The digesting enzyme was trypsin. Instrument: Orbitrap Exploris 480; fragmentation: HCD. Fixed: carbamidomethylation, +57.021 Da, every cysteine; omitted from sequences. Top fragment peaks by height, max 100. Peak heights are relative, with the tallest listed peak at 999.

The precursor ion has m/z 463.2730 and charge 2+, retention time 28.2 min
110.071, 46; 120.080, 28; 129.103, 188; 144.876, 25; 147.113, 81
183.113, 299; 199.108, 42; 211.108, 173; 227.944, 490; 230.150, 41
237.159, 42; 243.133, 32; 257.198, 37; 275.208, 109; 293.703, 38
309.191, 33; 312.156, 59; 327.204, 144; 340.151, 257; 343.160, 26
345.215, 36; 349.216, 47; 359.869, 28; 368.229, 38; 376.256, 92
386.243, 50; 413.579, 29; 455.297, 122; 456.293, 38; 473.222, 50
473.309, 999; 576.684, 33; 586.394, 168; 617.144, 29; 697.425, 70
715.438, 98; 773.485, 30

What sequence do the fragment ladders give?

Precursor (2+) at m/z 463.2730: neutral mass 924.531 Da.

y series, read from the C-terminus, beginning at water plus a proton (19.018):
y1 147.113: +128.095 = K
y2 275.208: +128.095 = K
y3 376.256: +101.048 = T
y4 473.309: +97.053 = P
y5 586.394: +113.085 = L/I
y6 715.438: +129.044 = E
The gap from the last y ion to the whole peptide (MH+) is 210.10, which corresponds to unidentified residues

Start at 1.007 (a proton) and follow the b series from the N-terminus:
b? 211.108: +210.101 = unidentified residues
b? 340.151: +129.043 = E

Putting the steps together: [210.101]ELPTKK. This is not a full sequence. L is written for L/I.

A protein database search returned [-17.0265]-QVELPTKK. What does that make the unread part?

- [-17.0265]-QV: calculated 210.100, observed 210.101
Its calculated mass is 924.528 Da, and the precursor gives 924.531.

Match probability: 99%
Explained peaks: y4 = 473.309, a2 = 183.113, b3 = 340.151, y1-H2O = 129.103, b2 = 211.108, y5 = 586.394, int. PTK = 327.204, y4-H2O = 455.297, y2 = 275.208, y6 = 715.438, y3 = 376.256, y1 = 147.113, y6-H2O = 697.425, a3 = 312.156, y6-H2O++ = 349.216, y4++ = 237.159, int. PT = 199.108, int. TK = 230.150, y5++ = 293.703, y2-H2O = 257.198, int. PTK-H2O = 309.191, int. EL = 243.133